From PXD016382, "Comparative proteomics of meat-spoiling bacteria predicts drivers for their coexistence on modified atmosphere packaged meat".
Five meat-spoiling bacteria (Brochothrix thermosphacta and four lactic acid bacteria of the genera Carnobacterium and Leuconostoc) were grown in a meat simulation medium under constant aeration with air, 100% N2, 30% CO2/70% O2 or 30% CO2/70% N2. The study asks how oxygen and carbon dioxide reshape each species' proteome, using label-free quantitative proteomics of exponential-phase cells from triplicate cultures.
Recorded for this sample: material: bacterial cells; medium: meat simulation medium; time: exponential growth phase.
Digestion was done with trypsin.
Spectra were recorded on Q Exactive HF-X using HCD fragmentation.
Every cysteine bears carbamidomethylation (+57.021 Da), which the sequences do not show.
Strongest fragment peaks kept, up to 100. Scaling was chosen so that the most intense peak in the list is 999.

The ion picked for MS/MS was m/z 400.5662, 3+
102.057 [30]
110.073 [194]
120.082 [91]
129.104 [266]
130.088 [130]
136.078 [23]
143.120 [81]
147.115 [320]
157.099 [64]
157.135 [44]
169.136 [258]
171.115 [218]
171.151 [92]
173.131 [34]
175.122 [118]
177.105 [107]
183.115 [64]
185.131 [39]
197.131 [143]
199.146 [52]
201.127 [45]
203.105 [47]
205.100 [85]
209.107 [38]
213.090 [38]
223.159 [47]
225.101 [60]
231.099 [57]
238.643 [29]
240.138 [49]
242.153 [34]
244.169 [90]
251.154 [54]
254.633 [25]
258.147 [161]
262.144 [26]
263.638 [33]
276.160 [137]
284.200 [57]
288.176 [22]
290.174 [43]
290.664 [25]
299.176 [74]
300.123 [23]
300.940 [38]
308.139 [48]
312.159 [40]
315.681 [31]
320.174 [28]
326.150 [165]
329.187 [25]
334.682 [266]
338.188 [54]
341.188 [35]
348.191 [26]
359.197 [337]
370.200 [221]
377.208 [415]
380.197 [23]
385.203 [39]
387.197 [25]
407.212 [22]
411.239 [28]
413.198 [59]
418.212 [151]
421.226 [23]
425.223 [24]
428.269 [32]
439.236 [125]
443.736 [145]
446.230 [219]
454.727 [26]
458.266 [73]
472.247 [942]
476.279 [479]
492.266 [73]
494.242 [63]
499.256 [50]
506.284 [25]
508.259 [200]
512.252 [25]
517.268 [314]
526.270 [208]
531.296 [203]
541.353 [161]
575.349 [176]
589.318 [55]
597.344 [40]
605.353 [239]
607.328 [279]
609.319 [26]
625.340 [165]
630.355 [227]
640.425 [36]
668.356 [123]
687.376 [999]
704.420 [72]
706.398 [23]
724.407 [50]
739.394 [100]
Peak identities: Imm-E at 102.057; Imm-H at 110.073; y1-H2O at 129.104; y1-NH3 at 130.088; y1 at 147.115; y4²⁺ at 238.643; b5-H2O²⁺ at 254.633; y2-H2O at 258.147; b5²⁺ at 263.638; y2 at 276.160; y5²⁺ at 288.176; b3-H2O at 308.139; SHI-H2O internal at 320.174; b3 at 326.150; SHI internal at 338.188; y3-H2O at 359.197; y3 at 377.208; a4 at 411.239; b4-H2O at 421.226; SHIS internal at 425.223; b4 at 439.236; y4-H2O at 458.266; y4 at 476.279; b5-H2O at 508.259; b5 at 526.270; y5 at 575.349; a6 at 597.344; b6-H2O at 607.328; b6 at 625.340; b7-H2O at 706.398; b7 at 724.407
Peptide call: TSHISVVVTEK
Reliability: 0.99
Molecular formula: C52H90N14O18; Theoretical neutral mass: 1198.6558 Da; Bond coverage: 8 of 10; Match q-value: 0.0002; Protein's organism: Brochothrix thermosphacta
Likely also present: IGLASPDK, charge 2, m/z 400.73; its peaks: b2 at 171.115; y2 at 262.144; b3 at 284.200; y4 at 446.230; y5 at 517.268; y6 at 630.355; y7 at 687.376